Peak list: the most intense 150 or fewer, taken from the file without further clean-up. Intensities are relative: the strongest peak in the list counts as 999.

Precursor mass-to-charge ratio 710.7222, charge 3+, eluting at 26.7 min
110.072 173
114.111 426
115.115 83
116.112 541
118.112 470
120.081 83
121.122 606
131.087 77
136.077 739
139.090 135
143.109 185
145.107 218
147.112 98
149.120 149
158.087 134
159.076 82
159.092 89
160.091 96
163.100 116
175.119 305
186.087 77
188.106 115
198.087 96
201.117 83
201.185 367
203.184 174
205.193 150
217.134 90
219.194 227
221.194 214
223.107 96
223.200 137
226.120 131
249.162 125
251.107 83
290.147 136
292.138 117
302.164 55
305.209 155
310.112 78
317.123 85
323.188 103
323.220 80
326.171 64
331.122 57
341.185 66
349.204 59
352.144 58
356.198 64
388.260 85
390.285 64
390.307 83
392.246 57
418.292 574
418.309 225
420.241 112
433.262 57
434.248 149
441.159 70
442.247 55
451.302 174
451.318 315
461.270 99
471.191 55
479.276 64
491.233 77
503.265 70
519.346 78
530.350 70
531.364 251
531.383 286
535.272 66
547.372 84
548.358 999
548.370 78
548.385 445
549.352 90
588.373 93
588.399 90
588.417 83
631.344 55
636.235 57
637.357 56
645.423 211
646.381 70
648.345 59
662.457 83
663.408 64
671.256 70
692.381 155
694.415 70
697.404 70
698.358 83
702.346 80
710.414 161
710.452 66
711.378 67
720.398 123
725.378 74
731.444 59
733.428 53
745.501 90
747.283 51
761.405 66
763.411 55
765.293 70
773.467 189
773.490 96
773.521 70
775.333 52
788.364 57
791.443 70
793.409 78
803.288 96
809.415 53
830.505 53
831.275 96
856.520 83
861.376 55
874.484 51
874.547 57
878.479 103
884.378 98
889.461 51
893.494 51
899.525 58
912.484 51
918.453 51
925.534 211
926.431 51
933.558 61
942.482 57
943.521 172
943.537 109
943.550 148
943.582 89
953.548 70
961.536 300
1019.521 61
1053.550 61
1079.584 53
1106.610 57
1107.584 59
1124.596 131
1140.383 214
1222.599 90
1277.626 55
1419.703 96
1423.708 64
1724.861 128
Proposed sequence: (itraq8)-LLGGQTSYQSAGDPK(itraq8) (secure)
Modified residues: an iTRAQ 8-plex tag on the N-terminus and an iTRAQ 8-plex tag on K15 | Mass error: -6.1 ppm | Bonds covered: 9 of 14 | From protein: Gelsolin-like domain-containing protein (SVIL, A0ABI7ZHG3) | Residues: 1558-1572 | Species: Felis catus | Residues whose order the peaks leave open: T6-Q9, A11-G12, D13-P14
Peak annotations:
114.111 → reporter
115.115 → reporter
116.112 → reporter
118.112 → reporter
121.122 → reporter
136.077 → imm(Y)
390.307 → a1
418.292 → b1
451.318 → y1
531.383 → b2
588.399 → b3
645.423 → b4
646.381 → y3-NH3
663.408 → y3
773.490 → b5
791.443 → y5
856.520 → b6-H2O
878.479 → y6
943.550 → b7-H2O
1106.610 → b8-H2O
1107.584 → b8-NH3

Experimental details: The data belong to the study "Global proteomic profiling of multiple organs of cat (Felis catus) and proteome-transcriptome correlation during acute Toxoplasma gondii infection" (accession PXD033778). Material from Felis catus was analysed. Conditions of this sample: time: 7 days post-infection. Protease: trypsin. For these measurements the instrument was TripleTOF 5600.